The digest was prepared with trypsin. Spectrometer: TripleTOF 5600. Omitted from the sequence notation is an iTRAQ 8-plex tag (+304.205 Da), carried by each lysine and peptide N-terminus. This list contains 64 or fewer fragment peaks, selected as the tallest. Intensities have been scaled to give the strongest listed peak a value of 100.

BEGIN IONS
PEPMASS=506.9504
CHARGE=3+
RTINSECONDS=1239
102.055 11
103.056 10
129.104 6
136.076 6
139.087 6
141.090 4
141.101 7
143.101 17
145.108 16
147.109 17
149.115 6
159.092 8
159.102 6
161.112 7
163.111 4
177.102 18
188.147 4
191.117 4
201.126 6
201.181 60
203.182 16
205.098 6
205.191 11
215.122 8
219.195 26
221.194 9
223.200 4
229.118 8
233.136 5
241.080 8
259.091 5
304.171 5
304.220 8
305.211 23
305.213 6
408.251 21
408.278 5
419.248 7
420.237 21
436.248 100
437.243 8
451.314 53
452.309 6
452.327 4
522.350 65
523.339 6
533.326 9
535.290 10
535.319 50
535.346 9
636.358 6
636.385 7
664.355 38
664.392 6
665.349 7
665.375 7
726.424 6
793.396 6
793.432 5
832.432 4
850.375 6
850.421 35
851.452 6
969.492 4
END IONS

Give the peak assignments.
451.31 -> y1 | 522.35 -> y2 | 726.42 -> y4 | 436.25 -> b1 | 535.32 -> b2 | 664.36 -> b3 | 793.40 -> b4 | 850.42 -> b5 | 408.25 -> a1 | 636.36 -> a3 | 177.10 -> int. GF-CO | 205.10 -> int. GF | 229.12 -> int. VE | 241.08 -> int. EE-H2O | 259.09 -> int. EE | 102.06 -> immonium E | 305.21 -> whole tag | 437.24 -> b1 13C | 665.35 -> b3 13C

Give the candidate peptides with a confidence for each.
- MVEEGFAK, very strong